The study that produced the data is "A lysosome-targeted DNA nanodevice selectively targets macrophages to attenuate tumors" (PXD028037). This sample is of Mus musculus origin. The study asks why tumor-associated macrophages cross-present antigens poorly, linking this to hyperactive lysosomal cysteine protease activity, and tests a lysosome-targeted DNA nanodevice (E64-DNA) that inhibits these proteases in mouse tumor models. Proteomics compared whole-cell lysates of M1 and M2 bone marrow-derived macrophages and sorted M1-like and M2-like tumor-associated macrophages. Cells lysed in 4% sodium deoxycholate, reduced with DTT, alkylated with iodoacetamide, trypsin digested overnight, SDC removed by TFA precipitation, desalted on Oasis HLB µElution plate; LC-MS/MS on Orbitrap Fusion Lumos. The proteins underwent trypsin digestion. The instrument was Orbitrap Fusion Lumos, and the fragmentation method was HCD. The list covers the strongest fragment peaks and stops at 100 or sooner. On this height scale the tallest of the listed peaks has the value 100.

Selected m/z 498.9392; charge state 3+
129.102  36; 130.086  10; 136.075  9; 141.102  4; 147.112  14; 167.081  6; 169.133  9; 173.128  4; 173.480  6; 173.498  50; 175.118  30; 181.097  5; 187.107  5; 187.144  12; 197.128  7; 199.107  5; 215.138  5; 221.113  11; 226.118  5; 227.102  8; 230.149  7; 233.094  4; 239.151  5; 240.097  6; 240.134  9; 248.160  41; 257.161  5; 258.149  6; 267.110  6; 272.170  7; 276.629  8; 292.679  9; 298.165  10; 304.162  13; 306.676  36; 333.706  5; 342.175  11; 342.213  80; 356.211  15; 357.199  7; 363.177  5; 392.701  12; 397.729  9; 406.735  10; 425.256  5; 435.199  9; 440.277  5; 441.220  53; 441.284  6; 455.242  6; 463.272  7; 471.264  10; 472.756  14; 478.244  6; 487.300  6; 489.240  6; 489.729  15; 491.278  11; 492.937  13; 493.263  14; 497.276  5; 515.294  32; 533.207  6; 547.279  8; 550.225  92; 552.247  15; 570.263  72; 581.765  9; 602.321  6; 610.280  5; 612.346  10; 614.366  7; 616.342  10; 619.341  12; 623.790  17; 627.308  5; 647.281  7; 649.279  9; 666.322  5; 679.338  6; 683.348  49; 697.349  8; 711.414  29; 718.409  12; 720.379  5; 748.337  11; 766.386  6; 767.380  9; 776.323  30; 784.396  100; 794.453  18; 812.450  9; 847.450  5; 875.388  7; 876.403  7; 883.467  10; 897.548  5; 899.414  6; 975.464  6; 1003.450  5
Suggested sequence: KRTEPVTLEHER [99%]
Chemical formula: C63H107N21O21
Error: +0.5 ppm
Bonds covered: 8 of 11
Neutral mass: 1493.796 Da
Order taken from the database: K1-E4
Interpreted peaks:
* 175.118 = y1 +R
* 304.162 = y2 +E
* 441.220 = y3 +H
* 221.113 = y3++
* 570.263 = y4 +E
* 683.348 = y5 +L
* 342.175 = y5++
* 784.396 = y6 +T
* 392.701 = y6++
* 883.467 = y7 +V
* 515.294 = b4
* 258.149 = b4++
* 612.346 = b5 +P
* 306.676 = b5++
* 711.414 = b6 +V
* 356.211 = b6++
* 812.450 = b7 +T
* 406.735 = b7++
* 463.272 = b8++ +L
* 552.247 = y4-H2O
* 276.629 = y4-H2O++
* 666.322 = y5-NH3
* 766.386 = y6-H2O
* 497.276 = b4-H2O
* 298.165 = b5-NH3++
* 794.453 = b7-H2O
* 397.729 = b7-H2O++
* 487.300 = a4
* 492.937 = p-H2O+++
* 493.263 = p-NH3+++
* 169.133 = internal PV-CO
* 187.144 = internal TL-CO
* 197.128 = internal PV
* 199.107 = internal EP-CO
* 215.138 = internal TL
* 227.102 = internal EP
* 267.110 = internal EH
Likely co-fragmented peptide: RYDDPEVQKDTK (3+, m/z 498.58): y1 147.112, y2 248.160, b3 435.199, b4 550.225, y5 619.341, b5 647.281, y6 718.409, b6 776.323, y7 847.450, b7 875.388, b8 1003.450